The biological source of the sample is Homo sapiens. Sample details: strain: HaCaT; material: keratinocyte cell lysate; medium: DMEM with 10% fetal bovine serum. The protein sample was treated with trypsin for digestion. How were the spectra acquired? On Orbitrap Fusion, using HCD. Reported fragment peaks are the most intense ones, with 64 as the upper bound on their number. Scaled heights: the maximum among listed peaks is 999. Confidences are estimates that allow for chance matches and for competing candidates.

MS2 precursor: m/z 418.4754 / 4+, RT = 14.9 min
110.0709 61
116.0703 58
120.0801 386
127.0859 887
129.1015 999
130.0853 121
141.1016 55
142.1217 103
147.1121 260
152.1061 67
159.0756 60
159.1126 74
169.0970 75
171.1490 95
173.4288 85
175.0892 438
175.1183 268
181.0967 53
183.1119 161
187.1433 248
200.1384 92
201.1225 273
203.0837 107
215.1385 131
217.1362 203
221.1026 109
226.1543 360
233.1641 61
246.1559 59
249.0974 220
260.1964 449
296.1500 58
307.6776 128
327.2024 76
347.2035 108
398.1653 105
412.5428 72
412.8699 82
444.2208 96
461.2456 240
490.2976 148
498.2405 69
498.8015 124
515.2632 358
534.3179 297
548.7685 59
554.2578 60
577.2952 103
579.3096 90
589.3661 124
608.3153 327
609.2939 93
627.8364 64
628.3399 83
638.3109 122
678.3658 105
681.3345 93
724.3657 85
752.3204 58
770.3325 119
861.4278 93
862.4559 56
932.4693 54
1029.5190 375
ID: AMLTPKPAGGDEKDIK
Est. probability: 99%
Elemental formula: C72H123N19O24S
Mass error: +0.9 ppm
Intensity explained: 36%
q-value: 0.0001
Organism: Homo sapiens
Measured neutral mass: 1669.872 Da
Fragment matches:
147.1121: y(1)
260.1964: y(2)
861.4278: y(8)
932.4693: y(9)
1029.5190: y(10)
515.2632: y(10)^2
579.3096: y(11)^2
627.8364: y(12)^2
678.3658: y(13)^2
203.0837: b(2)
129.1015: y(1)-H2O
130.0853: y(1)-NH3
307.6776: y(5)-H2O^2
175.0892: a(2)
327.2024: TPK internal
398.1653: PAGGD internal
628.3399: y(12)^2 M+1